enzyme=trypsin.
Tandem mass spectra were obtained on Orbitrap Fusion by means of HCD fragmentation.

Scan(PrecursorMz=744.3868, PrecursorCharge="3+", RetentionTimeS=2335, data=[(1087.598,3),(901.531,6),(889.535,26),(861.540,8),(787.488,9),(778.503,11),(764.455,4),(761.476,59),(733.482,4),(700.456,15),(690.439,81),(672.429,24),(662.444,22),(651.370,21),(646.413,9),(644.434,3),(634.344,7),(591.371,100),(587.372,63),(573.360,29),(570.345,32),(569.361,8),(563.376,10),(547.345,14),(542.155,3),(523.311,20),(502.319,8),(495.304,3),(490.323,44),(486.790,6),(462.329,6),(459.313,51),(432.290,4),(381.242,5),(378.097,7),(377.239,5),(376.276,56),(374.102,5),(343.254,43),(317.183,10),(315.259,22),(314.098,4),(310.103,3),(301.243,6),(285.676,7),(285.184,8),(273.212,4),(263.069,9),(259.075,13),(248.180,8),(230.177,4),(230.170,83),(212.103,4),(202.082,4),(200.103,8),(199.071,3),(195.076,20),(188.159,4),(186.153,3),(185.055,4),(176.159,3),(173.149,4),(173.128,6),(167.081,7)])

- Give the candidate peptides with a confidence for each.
  (+229.16)-IFTVAQM(+15.99)DDNSIQM(+15.99)K(+229.16)
Confidence: 99%

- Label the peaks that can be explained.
  y1 (376.276) | y2 (523.311) | y3 (651.370) | y4 (764.455) | b1 (343.254) | b2 (490.323) | b3 (591.371) | b4 (690.439) | b5 (761.476) | b6 (889.535) | y2-CH4SO (459.313) | y3-CH4SO (587.372) | y3-NH3 (634.344) | y4-CH4SO (700.456) | y5-CH4SO (787.488) | y6-CH4SO (901.531) | b3-H2O (573.360) | b4-H2O (672.429) | b8-CH4SO (1087.598) | a1 (315.259) | a2 (462.329) | a3 (563.376) | a4 (662.444) | a5 (733.482) | a6 (861.540) | int AQ (200.103) | int NS (202.082) | int M(+15.99)D (263.069) | int M(+15.99)DD (378.097) | whole tag (230.170)

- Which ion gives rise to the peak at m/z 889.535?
  Peak m/z 889.535 -> b6: the first 6 residues (IFTVAQ), charge 1+.

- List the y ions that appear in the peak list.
  y1, y2, y3 and y4.